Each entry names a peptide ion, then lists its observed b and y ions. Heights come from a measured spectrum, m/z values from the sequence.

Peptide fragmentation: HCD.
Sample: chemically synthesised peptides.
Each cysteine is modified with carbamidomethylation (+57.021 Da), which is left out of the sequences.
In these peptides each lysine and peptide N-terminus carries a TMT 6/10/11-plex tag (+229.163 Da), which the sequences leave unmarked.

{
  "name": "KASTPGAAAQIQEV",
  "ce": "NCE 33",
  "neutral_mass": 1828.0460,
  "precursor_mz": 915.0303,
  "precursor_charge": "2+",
  "Mz": [118.086,247.129,375.187,488.271,536.332,571.850,587.428,607.369,658.465,671.398,727.940,745.497,791.969,846.545,856.491,983.516,1000.619,1071.656,1142.693,1213.730,1341.789,1454.873],
  "intensity": [5,1,6,2,15,30,5,46,3,100,22,3,12,12,7,2,2,5,6,8,7,3],
  "annotation": ["y1","y2","y3","y4","b7²⁺","b8²⁺","b1","b9²⁺","b2","b10²⁺","b11²⁺","b3","b12²⁺","b4","b13²⁺","y10","b6","b7","b8","b9","b10","b11"]
}

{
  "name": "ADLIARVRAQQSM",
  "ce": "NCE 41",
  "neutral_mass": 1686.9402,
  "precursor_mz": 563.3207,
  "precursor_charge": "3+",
  "Mz": [150.058,237.090,301.207,365.149,416.234,435.274,484.808,488.261,523.780,529.318,580.322,598.377,636.864,642.402,662.407,694.377,713.440,720.346,726.436,819.414],
  "intensity": [45,27,11,3,100,14,3,2,3,76,3,29,46,23,23,5,7,4,2,10],
  "annotation": ["y1","y2","b1","y3","b2","b6²⁺","b7²⁺","y8²⁺","y9²⁺","b3","y10²⁺","b9²⁺","y11²⁺","b4","b10²⁺","y12²⁺","b5","y6","b11²⁺","y7"]
}

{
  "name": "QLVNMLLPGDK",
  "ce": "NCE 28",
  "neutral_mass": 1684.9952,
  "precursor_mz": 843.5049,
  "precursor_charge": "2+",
  "Mz": [358.229,376.276,471.313,491.303,548.324,570.381,645.377,684.424,758.461,815.465,871.545,928.549,1002.586,1041.633,1116.628,1215.697,1310.734,1328.781],
  "intensity": [24,56,20,3,2,28,100,12,21,20,12,25,4,45,10,6,9,5],
  "annotation": ["b1","y1","b2","y2","y3","b3","y4","b4","y5","b5","y6","b6","y7","b7","y8","y9","b10","y10"]
}

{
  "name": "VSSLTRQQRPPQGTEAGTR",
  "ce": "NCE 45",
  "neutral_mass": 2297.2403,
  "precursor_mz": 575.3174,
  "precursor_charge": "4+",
  "Mz": [175.119,276.167,329.239,333.188,404.225,416.271,429.256,437.271,458.728,501.301,503.303,507.254,533.268,536.644,565.330,585.305,589.334,616.387,632.348,634.315,649.334,656.027,657.344,675.034,691.337,708.717,713.363,717.434,740.433,819.396,916.448,1013.501,1129.653],
  "intensity": [74,6,27,17,65,33,3,19,8,12,100,15,17,2,26,6,3,38,22,13,9,4,5,4,50,7,15,13,6,19,31,46,5],
  "annotation": ["y1","y2","b1","y3","y4","b2","b9³⁺","b6²⁺","y9²⁺","b7²⁺","b3","y10²⁺","y5","b12³⁺","b8²⁺","y11²⁺","b14³⁺","b4","b15³⁺","y6","y12²⁺","b16³⁺","y18³⁺","b17³⁺","y7","b18³⁺","y13²⁺","b5","b11²⁺","y8","y9","y10","b8"]
}

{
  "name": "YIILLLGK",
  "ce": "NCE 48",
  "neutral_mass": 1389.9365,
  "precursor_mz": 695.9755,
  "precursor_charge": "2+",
  "Mz": [376.276,393.234,433.297,506.318,546.381,619.402,659.465,732.486,772.549,845.570,885.633],
  "intensity": [13,100,27,73,17,45,8,21,6,4,3],
  "annotation": ["y1","b1","y2","b2","y3","b3","y4","b4","y5","b5","y6"]
}

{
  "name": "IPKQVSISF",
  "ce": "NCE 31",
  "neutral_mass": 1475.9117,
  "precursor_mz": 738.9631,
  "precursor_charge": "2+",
  "Mz": [166.086,253.118,343.254,463.315,512.850,556.366,567.840,612.908,656.424,797.565,925.624,1024.692,1037.619,1111.724,1134.672,1224.808],
  "intensity": [2,5,58,11,27,61,4,52,39,2,3,2,4,3,100,1],
  "annotation": ["y1","y2","b1","b4²⁺","b5²⁺","b6²⁺","y8²⁺","b7²⁺","b8²⁺","b3","b4","b5","y7","b6","y8","b7"]
}

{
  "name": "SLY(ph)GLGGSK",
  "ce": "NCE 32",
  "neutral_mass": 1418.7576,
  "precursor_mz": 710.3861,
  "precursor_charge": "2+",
  "Mz": [317.202,376.276,430.286,463.308,520.329,577.351,673.316,690.435,730.337,747.456,843.422,900.443,957.464,990.486,1044.496,1103.570],
  "intensity": [89,51,65,28,37,100,48,20,24,77,54,24,19,52,11,44],
  "annotation": ["b1","y1","b2","y2","y3","y4","b3","y5","b4","y6","b5","b6","b7","y7","b8","y8"]
}

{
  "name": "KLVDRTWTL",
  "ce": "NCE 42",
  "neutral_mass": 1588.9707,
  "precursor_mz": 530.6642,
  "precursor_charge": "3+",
  "Mz": [132.102,233.150,294.218,350.760,400.294,457.807,535.858,587.428,676.378,679.421,700.512,791.405,890.473,914.608,1003.557],
  "intensity": [23,33,34,28,32,100,4,5,45,5,5,10,19,6,21],
  "annotation": ["y1","y2","b1²⁺","b2²⁺","b3²⁺","b4²⁺","b5²⁺","b1","y5","b7²⁺","b2","y6","y7","b4","y8"]
}

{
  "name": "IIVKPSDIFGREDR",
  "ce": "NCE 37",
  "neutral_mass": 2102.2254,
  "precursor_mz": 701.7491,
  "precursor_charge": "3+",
  "Mz": [175.119,290.146,343.254,419.188,446.735,456.338,456.836,504.249,505.362,548.878,555.407,596.291,606.392,662.934,736.468,764.979,774.920,824.454,843.029,880.996,892.464,907.551,912.665,965.064,1191.575,1211.776],
  "intensity": [100,19,31,3,22,21,23,1,1,3,11,2,41,6,2,2,1,2,3,5,5,4,5,44,2,5],
  "annotation": ["y1","y2","b1","y3","y7²⁺","b2","b4²⁺","y8²⁺","b5²⁺","b6²⁺","b3","y10²⁺","b7²⁺","b8²⁺","b9²⁺","b10²⁺","y11²⁺","y12²⁺","b11²⁺","y13²⁺","y7","b12²⁺","b4","b13²⁺","y10","b7"]
}

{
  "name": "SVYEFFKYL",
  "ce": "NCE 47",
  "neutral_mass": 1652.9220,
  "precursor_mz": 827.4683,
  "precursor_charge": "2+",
  "Mz": [317.202,416.271,579.334,652.423,680.389,708.377,799.492,855.445,946.560,1002.513],
  "intensity": [100,59,38,11,24,61,5,16,3,5],
  "annotation": ["b1","b2","b3","y3","b7²⁺","b4","y4","b5","y5","b6"]
}

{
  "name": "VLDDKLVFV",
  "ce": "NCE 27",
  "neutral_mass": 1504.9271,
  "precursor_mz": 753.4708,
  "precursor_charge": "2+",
  "Mz": [265.155,329.239,442.323,515.321,557.350,571.863,621.397,672.377,694.931,834.565,949.592,1064.619,1177.703],
  "intensity": [3,12,6,5,21,24,100,20,58,18,14,4,7],
  "annotation": ["y2","b1","b2","b5²⁺","b3","b6²⁺","b7²⁺","b4","b8²⁺","y5","y6","y7","y8"]
}